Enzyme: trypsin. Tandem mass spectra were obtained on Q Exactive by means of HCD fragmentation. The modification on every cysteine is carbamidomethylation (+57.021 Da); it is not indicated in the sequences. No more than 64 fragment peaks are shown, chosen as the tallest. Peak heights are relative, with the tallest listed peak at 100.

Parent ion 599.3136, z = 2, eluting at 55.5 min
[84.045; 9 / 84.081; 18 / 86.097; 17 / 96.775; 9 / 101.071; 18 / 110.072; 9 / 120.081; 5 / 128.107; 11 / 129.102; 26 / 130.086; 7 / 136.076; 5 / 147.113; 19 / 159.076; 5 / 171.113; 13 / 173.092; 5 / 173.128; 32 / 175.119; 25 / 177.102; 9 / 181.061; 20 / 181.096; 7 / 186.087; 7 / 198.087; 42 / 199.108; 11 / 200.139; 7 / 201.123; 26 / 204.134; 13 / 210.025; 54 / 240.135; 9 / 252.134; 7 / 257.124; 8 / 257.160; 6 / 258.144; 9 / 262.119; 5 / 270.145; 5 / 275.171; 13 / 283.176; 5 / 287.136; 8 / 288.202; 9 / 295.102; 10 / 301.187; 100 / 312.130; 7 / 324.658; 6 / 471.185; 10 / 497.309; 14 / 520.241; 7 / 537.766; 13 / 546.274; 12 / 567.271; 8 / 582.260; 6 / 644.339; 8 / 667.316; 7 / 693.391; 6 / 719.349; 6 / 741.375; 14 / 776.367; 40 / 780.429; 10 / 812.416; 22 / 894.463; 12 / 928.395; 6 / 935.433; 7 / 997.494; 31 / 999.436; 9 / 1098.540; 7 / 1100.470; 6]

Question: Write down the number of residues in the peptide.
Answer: Residue count: 12.

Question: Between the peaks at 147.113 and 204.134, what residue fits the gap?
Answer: Observed difference: 57.021. Matching residue: glycine (G). Residue mass: 57.021.

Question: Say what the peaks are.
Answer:
m/z 84.045: immonium E-H2O
m/z 84.081: immonium K-NH3
m/z 101.071: immonium Q
m/z 129.102: y1-H2O
m/z 130.086: y1-NH3
m/z 147.113: y1
m/z 173.128: a2
m/z 201.123: b2
m/z 204.134: y2
m/z 240.135: b3-H2O
m/z 257.124: internal GQA
m/z 258.144: b3
m/z 283.176: y3-H2O
m/z 287.136: internal TGQ
m/z 301.187: y3
m/z 497.309: y5
m/z 741.375: y7
m/z 812.416: y8
m/z 997.494: y10
m/z 1098.540: y11

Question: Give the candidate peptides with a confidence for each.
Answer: VTGQADEPVPGK
Confidence: fairly confident, 90%

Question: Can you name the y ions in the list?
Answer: y1, y2, y3, y5, y7, y8, y10 and y11.

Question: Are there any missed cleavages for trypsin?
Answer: None were missed.

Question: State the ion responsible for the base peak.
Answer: m/z 301.187 corresponds to y3, i.e. the last 3 residues (PGK), charge 1+.